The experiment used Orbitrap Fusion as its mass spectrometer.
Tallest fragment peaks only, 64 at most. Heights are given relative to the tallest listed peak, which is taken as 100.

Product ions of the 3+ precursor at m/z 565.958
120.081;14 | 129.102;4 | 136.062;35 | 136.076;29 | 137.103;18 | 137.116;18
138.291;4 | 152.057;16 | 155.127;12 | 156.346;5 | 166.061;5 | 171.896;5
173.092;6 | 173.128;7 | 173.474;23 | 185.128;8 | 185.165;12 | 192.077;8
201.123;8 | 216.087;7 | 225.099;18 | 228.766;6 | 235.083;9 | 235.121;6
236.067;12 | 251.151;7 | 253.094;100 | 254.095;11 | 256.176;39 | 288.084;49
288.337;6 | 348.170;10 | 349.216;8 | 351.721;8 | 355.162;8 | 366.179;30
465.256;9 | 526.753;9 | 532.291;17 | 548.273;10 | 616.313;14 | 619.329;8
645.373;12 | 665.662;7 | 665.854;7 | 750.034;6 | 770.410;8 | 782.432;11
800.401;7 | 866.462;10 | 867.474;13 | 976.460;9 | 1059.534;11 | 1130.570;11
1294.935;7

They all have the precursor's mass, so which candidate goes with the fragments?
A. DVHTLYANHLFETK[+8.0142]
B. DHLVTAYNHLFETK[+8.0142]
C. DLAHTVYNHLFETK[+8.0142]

B - DHLVTAYNHLFETK[+8.0142]. Looking at matched b and y ions, we get 7 for A, 13 for B and 7 for C.

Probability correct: 0.99
Labelled peaks: 120.081 is y2-NH3++, 136.076 is imm Y, 137.116 is y1-H2O, 155.127 is y1, 173.092 is internal TA, 173.128 is internal VT-CO, 201.123 is internal VT, 225.099 is a2, 235.083 is b2-H2O, 251.151 is internal HL, 253.094 is b2, 254.095 is b2 13C, 256.176 is y2, 348.170 is b3-H2O, 366.179 is b3, 465.256 is b4, 532.291 is y4, 548.273 is b5-H2O, 616.313 is y10++, 619.329 is b6-H2O, 645.373 is y5, 665.854 is y11++, 782.432 is y6, 800.401 is b7, 1059.534 is y8, 1130.570 is y9